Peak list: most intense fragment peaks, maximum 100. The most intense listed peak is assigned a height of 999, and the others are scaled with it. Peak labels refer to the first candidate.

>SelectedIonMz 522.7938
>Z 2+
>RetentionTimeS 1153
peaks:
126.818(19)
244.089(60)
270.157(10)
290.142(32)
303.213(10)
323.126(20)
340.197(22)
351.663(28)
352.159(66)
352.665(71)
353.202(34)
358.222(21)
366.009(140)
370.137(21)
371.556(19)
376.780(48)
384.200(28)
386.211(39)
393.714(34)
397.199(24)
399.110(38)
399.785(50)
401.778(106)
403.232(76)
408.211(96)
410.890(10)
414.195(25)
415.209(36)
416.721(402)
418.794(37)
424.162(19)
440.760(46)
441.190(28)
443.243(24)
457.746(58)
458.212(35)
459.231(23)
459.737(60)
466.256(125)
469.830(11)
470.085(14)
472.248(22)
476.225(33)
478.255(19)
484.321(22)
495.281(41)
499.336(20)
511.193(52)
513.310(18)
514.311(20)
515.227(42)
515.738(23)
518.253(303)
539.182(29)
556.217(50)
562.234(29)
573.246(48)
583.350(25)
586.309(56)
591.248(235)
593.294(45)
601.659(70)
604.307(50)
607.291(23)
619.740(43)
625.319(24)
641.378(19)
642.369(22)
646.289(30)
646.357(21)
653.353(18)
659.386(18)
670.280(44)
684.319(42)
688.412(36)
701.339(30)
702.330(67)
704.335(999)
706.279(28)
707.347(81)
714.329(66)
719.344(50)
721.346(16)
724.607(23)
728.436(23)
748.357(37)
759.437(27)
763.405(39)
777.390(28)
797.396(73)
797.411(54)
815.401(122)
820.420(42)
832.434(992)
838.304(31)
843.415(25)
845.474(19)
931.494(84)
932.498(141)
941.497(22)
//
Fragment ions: y3 +RDL at 403.23; y4 +D at 518.25; y5 +W at 704.34; y5^2+ at 352.67; y6 +K at 832.43; y6^2+ at 416.72; y7 +V at 931.49; y7^2+ at 466.26; b5 at 642.37; y6-NH3 at 815.40; y6-NH3^2+ at 408.21; y7-NH3^2+ at 457.75; WDRD internal at 573.25; KWDR internal at 586.31
Match: IVKWDRDL
P(correct): 98%
PTMs: none; Monoisotopic mass: 1043.5764 Da; Precursor error: -3.2 ppm; Intensity explained: 51%; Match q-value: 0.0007; Order taken from the database: R6-L8

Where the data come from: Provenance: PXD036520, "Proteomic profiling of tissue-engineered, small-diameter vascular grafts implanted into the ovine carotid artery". organism=Ovis aries. Protein cleavage by trypsin. The instrument was timsTOF Pro.